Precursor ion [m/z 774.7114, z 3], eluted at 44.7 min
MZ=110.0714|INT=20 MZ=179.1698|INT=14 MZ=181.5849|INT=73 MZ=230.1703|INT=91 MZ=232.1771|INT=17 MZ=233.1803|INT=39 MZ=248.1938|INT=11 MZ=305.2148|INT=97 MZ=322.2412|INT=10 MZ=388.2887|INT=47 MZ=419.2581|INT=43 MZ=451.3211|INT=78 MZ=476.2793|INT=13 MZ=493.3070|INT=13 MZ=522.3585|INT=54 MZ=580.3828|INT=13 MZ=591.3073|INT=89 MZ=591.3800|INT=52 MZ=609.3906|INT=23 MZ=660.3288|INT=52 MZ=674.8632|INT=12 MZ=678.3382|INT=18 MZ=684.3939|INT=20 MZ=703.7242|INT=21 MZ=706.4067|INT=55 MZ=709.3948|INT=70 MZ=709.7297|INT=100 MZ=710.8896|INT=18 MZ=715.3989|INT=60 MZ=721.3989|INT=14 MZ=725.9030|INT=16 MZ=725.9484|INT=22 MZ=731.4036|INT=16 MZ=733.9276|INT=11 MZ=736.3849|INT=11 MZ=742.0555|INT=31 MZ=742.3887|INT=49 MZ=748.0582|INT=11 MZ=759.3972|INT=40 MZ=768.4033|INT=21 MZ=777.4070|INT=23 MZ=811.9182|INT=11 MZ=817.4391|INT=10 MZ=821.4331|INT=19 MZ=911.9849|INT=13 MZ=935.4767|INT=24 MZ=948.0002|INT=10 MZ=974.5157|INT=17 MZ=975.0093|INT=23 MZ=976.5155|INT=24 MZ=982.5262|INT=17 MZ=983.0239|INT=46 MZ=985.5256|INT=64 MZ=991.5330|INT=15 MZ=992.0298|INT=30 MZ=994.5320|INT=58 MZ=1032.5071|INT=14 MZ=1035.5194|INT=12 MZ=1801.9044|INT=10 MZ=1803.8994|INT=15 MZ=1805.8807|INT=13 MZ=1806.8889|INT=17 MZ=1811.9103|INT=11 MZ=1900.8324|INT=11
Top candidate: [TMTpro]-NGDS[Phospho]VK[TMTpro]NDDS[Phospho]AK[TMTpro]
Reliability: very high
Formula: C72[13C]21H157N19[15N]6O38P2
Cleavages seen: 5 of 11
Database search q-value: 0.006
Organism: Plasmodium falciparum
Observed mass: 2321.112 Da
Assigned peaks: y1 = 451.3211, y2 = 522.3585, b1 = 419.2581, b2 = 476.2793, b3 = 591.3073, y3-H3PO4 = 591.3800, y4-H3PO4 = 706.4067, y5-H3PO4 = 821.4331, y6-H3PO4 = 935.4767, y7-H3PO4^2 = 684.3939, y8-H3PO4^2 = 733.9276, b4-H3PO4 = 660.3288, b5-H3PO4 = 759.3972, b8-H3PO4^2 = 710.8896, b9-H3PO4^2 = 768.4033, p-H3PO4^3 = 742.0555, K[TMTpro]NDD internal = 777.4070, intact tag = 305.2148, p-H3PO4^3 M+1 = 742.3887

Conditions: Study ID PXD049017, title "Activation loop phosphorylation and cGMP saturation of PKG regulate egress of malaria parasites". The sample material stems from Plasmodium falciparum 3D7. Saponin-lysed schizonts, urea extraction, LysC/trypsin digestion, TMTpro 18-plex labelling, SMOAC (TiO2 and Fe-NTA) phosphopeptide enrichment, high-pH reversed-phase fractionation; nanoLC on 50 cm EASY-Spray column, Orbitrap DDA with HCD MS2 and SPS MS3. The sample: strain: 3D7; material: schizonts; treatment: compound 2 for 2 h then washout for 15 min; extract: phosphopeptides (SMOAC TiO2 and Fe-NTA), high pH reversed-phase fraction; tmt mix: PKG-GFP control, pkg T695A and pkg T695E lines (rapamycin treated), 3 biological x 2 technical replicates; fraction: 4. The protein sample was treated with trypsin for digestion. Which instrument and fragmentation? Orbitrap Eclipse and HCD.